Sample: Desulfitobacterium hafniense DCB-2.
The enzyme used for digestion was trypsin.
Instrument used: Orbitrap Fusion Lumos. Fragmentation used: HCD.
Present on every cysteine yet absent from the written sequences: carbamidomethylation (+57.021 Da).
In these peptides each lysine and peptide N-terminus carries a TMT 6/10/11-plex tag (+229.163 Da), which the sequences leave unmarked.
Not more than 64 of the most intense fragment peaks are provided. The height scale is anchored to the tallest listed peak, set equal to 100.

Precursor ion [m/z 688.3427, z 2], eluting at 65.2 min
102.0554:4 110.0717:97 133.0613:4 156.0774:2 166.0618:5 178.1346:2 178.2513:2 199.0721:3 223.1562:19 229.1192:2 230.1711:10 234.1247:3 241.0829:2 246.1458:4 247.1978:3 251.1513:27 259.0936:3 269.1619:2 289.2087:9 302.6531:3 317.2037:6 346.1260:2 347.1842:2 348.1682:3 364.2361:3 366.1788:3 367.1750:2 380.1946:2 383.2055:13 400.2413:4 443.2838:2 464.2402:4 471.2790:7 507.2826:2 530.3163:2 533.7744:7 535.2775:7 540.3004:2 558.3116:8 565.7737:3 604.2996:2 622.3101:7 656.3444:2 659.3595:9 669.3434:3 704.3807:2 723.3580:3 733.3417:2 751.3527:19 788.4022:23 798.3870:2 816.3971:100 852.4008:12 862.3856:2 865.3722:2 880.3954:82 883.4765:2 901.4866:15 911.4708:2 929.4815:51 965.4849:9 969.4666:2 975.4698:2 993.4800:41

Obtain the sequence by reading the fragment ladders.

Precursor m/z = 688.3427, charge = 2+, neutral mass = 1374.671 Da.

The y-ion series, read from the C-terminus, with a start of 19.018 (water plus a proton):
y1 133.0613: +114.0435 = N
y2 246.1458: +113.0845 = L/I
y3 383.2055: +137.0597 = H
From the last y ion to the intact peptide (MH+): 992.47 = a gap, not read here

b ladder (N-terminus first), start = proton (1.007):
b1 317.2037: +316.1964 = S with the terminal +229.16
b2 464.2402: +147.0365 = M(+15.99)
b3 535.2775: +71.0373 = A
b4 622.3101: +87.0326 = S
b5 751.3527: +129.0426 = E
b6 880.3954: +129.0427 = E
b7 993.4800: +113.0846 = L/I
From: last b ion; to: whole peptide (MH+ - H2O); difference: 364.19 = a gap, not read here

Matched peptide: SM[Oxidation]ASEEIHLN. Calculated mass: 1374.665 Da. Caveat: nothing in these steps tells L from I.

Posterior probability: 99%
Identified fragments:
- 133.0613: y1
- 246.1458: y2
- 383.2055: y3
- 317.2037: b1
- 464.2402: b2
- 535.2775: b3
- 622.3101: b4
- 751.3527: b5
- 880.3954: b6
- 993.4800: b7
- 565.7737: b8^2
- 229.1192: y2-NH3
- 366.1788: y3-NH3
- 400.2413: b2-CH4SO
- 471.2790: b3-CH4SO
- 558.3116: b4-CH4SO
- 604.2996: b4-H2O
- 733.3417: b5-H2O
- 816.3971: b6-CH4SO
- 862.3856: b6-H2O
- 929.4815: b7-CH4SO
- 975.4698: b7-H2O
- 289.2087: a1
- 507.2826: a3
- 723.3580: a5
- 852.4008: a6
- 965.4849: a7
- 656.3444: parent-CH4SO^2
- 223.1562: int(IH-CO)
- 241.0829: int(EE-H2O)
- 251.1513: int(IH)
- 259.0936: int(EE)
- 346.1260: int(SEE)
- 364.2361: int(IHL)
- 380.1946: int(EIH)
- 102.0554: Imm-E
- 110.0717: Imm-H
- 230.1711: tag ion